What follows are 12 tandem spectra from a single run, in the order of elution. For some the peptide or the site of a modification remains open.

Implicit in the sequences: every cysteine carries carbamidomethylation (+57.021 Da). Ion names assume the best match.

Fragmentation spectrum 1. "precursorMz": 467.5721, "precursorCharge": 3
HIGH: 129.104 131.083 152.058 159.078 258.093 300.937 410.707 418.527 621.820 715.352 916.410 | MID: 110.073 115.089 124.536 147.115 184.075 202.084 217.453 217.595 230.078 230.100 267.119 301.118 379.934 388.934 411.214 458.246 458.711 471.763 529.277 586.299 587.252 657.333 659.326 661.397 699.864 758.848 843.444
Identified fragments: no ion series assigned
Best match: not identified

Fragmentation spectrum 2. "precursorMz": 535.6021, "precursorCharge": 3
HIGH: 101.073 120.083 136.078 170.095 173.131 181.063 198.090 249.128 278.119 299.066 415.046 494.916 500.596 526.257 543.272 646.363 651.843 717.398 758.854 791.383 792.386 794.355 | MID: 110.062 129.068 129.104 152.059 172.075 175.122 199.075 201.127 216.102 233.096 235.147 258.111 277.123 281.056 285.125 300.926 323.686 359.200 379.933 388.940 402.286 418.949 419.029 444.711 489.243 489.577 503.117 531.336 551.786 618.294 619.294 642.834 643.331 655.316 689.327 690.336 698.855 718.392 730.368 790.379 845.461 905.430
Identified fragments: no ion series assigned
Best match: no peptide assigned

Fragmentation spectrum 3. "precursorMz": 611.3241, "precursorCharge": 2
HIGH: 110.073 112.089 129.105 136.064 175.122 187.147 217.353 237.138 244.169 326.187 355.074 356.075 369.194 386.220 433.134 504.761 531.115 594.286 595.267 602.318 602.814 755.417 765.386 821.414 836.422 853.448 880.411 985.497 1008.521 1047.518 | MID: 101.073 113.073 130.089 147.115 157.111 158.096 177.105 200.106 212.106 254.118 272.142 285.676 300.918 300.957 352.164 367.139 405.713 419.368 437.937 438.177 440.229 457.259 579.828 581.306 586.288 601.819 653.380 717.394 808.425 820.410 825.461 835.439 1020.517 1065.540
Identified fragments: no ion series assigned
Best match: unidentified

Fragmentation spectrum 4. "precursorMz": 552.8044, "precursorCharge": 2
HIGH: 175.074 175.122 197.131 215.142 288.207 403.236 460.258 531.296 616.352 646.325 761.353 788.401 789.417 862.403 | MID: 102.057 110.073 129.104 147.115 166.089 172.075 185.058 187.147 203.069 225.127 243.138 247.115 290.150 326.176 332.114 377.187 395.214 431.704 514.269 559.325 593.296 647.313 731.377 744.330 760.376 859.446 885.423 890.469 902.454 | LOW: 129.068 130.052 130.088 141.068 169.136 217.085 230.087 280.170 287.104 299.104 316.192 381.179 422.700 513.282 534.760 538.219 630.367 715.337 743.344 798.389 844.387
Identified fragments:
m/z 175.12: y(1)
m/z 593.30: y(5)
m/z 789.42: y(7)
m/z 395.21: y(7)++
m/z 890.47: y(8)
m/z 215.14: b(2)
m/z 316.19: b(3)
m/z 197.13: b(2)-H2O
m/z 187.15: a(2)
m/z 102.06: E immonium
Best match: TLTPVTTSER
Match probability: 35%
Another precursor seems to contribute: DSNGDGVGDLR (2+), giving b(2) 203.07, y(2) 288.21, y(3) 403.24, y(4) 460.26, y(5) 559.33, y(6) 616.35, y(7) 731.38, y(8) 788.40

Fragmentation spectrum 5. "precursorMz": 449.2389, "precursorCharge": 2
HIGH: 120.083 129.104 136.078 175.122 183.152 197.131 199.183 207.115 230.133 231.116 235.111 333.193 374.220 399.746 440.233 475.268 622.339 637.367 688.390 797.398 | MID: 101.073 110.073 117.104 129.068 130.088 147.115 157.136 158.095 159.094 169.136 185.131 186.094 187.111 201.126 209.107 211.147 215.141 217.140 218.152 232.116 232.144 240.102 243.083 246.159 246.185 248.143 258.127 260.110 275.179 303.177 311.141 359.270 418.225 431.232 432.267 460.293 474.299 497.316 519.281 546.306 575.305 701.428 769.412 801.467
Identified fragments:
m/z 147.12: y(1)
m/z 246.19: y(2)
m/z 359.27: y(3)
m/z 474.30: y(4)
m/z 637.37: y(5)
m/z 797.40: y(6)
m/z 260.11: b(2)
m/z 129.10: y(1)-H2O
m/z 130.09: y(1)-NH3
m/z 232.12: a(2)
m/z 136.08: Y immonium
Best match: VCYDLVK via the M+1 peak
Match probability: 90%
Intensity explained: 19%

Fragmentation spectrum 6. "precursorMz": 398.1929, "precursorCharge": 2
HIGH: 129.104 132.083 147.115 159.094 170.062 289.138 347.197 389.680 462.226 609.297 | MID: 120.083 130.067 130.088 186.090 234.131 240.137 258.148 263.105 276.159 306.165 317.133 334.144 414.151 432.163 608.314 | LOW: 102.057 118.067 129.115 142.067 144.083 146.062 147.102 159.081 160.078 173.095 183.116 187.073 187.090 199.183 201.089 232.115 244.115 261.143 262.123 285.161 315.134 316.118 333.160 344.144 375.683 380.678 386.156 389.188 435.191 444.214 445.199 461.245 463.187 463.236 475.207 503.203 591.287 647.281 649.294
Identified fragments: no ion series assigned
Best match: no peptide assigned

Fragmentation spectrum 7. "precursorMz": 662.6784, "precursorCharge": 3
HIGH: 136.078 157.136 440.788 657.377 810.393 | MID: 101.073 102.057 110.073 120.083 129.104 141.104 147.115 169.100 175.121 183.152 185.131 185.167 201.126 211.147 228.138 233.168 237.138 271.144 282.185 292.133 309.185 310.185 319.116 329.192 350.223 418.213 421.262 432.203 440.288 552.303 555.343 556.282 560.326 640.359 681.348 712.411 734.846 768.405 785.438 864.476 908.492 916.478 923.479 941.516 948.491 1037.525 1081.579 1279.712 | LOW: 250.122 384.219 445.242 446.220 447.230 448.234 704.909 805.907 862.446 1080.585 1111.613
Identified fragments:
m/z 175.12: y(1)
m/z 560.33: y(5)
m/z 657.38: y(6)
m/z 329.19: y(6)++
m/z 785.44: y(7)
m/z 237.14: b(2)
m/z 350.22: b(3)
m/z 421.26: b(4)
m/z 552.30: b(5)
m/z 681.35: b(6)
m/z 810.39: b(7)
m/z 923.48: b(8)
m/z 1037.53: b(9)
m/z 768.41: y(7)-NH3
m/z 384.22: y(7)-H2O++
m/z 157.14: int. LA-CO
m/z 185.13: int. LA
m/z 201.13: int. SL
m/z 228.14: int. LN
m/z 292.13: int. YQ
m/z 101.07: Q immonium
m/z 102.06: E immonium
m/z 110.07: H immonium
m/z 136.08: Y immonium
Best match: VHLAMEELNYQPNSLAR via the M+1 peak
Match probability: 90%
Intensity explained: 54%

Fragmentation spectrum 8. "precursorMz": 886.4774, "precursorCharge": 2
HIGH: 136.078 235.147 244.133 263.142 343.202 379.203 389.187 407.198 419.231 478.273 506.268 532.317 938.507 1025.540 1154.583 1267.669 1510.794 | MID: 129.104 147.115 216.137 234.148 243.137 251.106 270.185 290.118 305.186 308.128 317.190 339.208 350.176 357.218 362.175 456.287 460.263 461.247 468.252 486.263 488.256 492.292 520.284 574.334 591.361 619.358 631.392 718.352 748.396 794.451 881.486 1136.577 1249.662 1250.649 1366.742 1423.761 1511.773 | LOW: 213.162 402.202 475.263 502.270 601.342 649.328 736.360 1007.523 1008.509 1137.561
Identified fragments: no ion series assigned
Best match: no peptide assigned

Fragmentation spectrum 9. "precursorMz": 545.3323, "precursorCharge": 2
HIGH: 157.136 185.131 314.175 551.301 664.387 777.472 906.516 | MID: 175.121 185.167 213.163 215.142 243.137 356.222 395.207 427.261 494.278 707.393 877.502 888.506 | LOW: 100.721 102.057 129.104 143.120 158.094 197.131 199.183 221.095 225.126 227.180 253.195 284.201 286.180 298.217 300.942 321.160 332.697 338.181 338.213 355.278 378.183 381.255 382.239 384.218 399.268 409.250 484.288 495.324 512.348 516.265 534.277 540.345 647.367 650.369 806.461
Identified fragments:
m/z 175.12: y(1)
m/z 650.37: y(6)
m/z 707.39: y(7)
m/z 806.46: y(8)
m/z 877.50: y(9)
m/z 213.16: b(2)
m/z 284.20: b(3)
m/z 158.09: y(1)-NH3
m/z 185.17: a(2)
Best match: VIAVGGFALSR
Match probability: 65%
Another precursor seems to contribute: ALELIGVGYR (2+), giving b(2) 185.13, b(3) 314.18, y(3) 395.21, b(4) 427.26, y(4) 494.28, b(5) 540.35, y(5) 551.30, y(6) 664.39, y(7) 777.47, y(8) 906.52

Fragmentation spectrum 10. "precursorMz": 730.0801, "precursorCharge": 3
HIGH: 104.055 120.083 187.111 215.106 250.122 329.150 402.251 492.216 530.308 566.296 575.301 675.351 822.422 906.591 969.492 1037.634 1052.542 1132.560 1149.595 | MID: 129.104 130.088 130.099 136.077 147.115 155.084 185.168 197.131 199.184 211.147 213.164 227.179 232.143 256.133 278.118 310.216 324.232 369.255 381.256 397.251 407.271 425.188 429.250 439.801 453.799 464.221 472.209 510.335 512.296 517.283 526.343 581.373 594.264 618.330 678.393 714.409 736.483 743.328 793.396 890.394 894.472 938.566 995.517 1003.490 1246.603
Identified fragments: no ion series assigned
Best match: unknown

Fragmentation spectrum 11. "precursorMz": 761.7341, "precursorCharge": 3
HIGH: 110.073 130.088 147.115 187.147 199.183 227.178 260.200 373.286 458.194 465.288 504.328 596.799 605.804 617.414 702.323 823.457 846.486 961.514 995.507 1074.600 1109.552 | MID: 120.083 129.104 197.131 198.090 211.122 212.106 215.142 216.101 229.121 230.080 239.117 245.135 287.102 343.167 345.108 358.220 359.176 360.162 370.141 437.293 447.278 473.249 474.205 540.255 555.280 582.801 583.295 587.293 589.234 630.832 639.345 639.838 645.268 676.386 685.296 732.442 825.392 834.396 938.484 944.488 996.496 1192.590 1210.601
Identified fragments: no ion series assigned
Best match: unknown

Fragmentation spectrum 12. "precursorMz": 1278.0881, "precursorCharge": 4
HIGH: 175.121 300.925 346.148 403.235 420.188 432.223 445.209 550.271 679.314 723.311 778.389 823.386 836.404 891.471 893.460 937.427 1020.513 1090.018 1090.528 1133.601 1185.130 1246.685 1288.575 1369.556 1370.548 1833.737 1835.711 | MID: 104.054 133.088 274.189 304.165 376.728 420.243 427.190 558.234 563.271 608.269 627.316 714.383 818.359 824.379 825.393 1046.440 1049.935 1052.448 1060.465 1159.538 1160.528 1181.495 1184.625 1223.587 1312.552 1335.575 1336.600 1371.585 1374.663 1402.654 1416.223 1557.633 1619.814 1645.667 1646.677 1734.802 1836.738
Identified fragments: no ion series assigned
Best match: unidentified

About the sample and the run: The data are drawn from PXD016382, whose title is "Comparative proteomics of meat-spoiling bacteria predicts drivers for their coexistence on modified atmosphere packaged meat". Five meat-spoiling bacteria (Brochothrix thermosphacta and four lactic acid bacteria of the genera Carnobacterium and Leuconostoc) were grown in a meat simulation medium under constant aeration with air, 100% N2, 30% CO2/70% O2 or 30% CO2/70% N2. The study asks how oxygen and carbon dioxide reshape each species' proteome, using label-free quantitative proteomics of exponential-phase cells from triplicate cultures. Sample conditions: material: bacterial cells; medium: meat simulation medium; time: exponential growth phase. Protein cleavage by trypsin. Run on Q Exactive HF-X, fragmented with HCD.